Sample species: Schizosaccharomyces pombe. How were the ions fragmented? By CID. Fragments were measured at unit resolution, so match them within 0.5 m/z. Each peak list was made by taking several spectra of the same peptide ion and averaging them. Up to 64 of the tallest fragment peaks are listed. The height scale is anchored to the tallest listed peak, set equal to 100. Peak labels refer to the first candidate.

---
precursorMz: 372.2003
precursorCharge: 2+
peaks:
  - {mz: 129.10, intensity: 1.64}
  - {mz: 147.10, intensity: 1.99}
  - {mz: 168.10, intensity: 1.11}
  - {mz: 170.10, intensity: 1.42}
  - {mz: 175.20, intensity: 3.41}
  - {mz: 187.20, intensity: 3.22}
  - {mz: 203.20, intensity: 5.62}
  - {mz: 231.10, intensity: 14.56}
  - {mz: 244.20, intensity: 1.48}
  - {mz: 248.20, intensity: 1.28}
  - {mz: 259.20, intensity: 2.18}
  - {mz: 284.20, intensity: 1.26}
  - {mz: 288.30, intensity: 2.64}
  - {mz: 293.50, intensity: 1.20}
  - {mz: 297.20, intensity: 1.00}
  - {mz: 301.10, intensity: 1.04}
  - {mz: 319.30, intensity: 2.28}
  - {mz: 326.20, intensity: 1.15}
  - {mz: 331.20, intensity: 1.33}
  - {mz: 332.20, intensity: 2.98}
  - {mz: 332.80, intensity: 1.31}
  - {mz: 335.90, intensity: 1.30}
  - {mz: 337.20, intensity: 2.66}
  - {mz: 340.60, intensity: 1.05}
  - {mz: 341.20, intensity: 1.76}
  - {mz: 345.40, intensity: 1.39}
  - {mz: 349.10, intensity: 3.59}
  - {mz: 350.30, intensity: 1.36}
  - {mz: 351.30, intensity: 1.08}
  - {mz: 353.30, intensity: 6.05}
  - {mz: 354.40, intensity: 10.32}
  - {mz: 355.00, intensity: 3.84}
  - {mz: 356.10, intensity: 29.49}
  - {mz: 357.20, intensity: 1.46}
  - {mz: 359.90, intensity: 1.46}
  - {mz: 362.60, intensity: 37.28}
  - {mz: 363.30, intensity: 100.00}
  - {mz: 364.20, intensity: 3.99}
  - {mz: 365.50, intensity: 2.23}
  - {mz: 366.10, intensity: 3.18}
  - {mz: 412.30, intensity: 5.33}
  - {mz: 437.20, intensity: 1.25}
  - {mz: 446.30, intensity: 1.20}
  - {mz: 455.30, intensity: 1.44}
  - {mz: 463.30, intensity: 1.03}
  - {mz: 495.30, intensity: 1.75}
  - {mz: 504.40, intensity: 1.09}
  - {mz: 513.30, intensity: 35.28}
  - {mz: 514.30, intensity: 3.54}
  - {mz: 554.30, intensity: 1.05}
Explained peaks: y4+ 412.30, y5+ 513.30, b2+ 231.10, b3+ 332.20, a2+ 203.20, precursor-H2O++ 363.30, y5+ M+1 514.30
First choice: TETPAPK (prob. 0.80)